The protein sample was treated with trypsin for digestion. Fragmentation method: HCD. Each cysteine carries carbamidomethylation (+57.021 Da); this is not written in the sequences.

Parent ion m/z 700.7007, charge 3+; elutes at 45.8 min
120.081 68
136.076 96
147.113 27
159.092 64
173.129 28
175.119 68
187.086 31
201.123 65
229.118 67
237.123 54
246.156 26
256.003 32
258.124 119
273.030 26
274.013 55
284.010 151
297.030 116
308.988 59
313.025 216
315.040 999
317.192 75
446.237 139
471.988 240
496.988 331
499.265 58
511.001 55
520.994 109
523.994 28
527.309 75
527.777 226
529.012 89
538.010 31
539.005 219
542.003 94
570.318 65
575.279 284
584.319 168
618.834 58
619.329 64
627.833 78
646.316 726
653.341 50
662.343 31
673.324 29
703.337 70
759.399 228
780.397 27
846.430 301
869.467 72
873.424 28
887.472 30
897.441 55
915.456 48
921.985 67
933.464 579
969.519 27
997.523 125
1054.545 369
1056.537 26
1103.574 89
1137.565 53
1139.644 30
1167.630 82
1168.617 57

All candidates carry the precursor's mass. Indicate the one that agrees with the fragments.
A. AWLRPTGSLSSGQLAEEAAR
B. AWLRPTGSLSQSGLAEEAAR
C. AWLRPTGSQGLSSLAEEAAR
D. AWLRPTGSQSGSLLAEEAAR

C = AWLRPTGSQGLSSLAEEAAR.

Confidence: 0.99
Fragment ions: 159.092 immonium W; 173.129 internal LS-CO; 175.119 y1; 201.123 internal LS; 246.156 y2; 258.124 b2; 317.192 y3; 446.237 y4; 499.265 b9++; 527.309 b4; 527.777 b10++; 575.279 y5; 584.319 b11++; 618.834 b12-H2O++; 627.833 b12++; 646.316 y6; 662.343 b13-H2O++; 759.399 y7; 846.430 y8; 869.467 b8; 915.456 y9-H2O; 921.985 y18++; 933.464 y9; 997.523 b9; 1054.545 b10; 1103.574 y11; 1167.630 b11